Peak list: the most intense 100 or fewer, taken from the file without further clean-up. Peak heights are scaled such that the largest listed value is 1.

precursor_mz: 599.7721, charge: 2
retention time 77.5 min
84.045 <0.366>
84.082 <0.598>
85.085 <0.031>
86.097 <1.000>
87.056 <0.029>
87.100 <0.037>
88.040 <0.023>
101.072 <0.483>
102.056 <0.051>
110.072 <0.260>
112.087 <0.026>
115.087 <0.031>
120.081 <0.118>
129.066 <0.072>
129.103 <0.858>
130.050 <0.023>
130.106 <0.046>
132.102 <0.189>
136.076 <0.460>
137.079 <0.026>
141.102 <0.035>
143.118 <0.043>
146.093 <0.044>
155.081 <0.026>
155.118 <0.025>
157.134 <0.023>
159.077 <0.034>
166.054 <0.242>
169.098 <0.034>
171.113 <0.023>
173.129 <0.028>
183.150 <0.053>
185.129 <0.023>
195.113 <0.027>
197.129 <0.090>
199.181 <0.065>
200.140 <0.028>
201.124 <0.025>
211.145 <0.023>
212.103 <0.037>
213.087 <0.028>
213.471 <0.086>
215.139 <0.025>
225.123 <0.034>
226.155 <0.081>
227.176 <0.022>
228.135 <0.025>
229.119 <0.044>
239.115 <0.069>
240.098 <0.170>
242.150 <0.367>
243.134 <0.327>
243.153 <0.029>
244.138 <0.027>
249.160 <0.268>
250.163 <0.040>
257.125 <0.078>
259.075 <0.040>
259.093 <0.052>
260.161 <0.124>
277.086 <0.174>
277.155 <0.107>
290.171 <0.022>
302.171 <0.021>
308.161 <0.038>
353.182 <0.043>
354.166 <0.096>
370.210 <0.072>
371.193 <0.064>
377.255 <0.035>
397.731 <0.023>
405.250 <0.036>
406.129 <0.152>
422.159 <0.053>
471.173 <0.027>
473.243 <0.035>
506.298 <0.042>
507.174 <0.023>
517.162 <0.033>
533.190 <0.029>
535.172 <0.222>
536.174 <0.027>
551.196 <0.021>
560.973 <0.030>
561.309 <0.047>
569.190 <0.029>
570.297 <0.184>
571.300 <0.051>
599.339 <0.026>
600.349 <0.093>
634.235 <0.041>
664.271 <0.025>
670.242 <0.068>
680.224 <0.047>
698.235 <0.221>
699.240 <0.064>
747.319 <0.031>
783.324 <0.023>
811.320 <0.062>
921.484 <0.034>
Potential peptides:
#1 M[+15.9949]EEEYIQQL (prob. 99%)
Modified residues: oxidation on M1
Formula: C51H79N11O20S
Error: +6.1 ppm
Species: Homo sapiens
Residues the ladder does not order: M1-E2
What each peak is: immonium E-18 at 84.05, immonium L/I at 86.10, immonium L/I+i at 87.10, immonium Q at 101.07, immonium E at 102.06, y1 at 132.10, immonium Y at 136.08, immonium Y+i at 137.08, b2-64 at 213.09, y2-18 at 242.15, y2-17 at 243.13, y2-18+i at 243.15, y2-17+i at 244.14, b2-18 at 259.08, y2 at 260.16, b2 at 277.09, y3-18 at 370.21, y3-17 at 371.19, b3 at 406.13, int(EEY) at 422.16, b4-64 at 471.17, a4 at 507.17, b4-18 at 517.16, b4 at 535.17, b4+i at 536.17, int(EEEY) at 551.20, b5-64 at 634.24, a5 at 670.24, b5-18 at 680.22, b5 at 698.24, b5+i at 699.24, b6-64 at 747.32, a6 at 783.32, b6 at 811.32

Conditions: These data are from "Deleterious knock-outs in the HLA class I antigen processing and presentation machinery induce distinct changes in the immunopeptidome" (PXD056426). Sample: Homo sapiens. HLA-I complexes immunoprecipitated with cross-linked W6/32 antibody from 10^8 cells, C18 desalting, iRT spike-in; Easy-nLC 1200 with 450 mm C18 column, 120 min gradient, Q Exactive HF-X, DDA Top20 and DIA. Recorded for this sample: strain: HAP1; material: cultured cells; extract: HLA class I immunopeptides (W6/32 immunoprecipitation). Enzyme: none (no digestion step). The fragments were produced by HCD.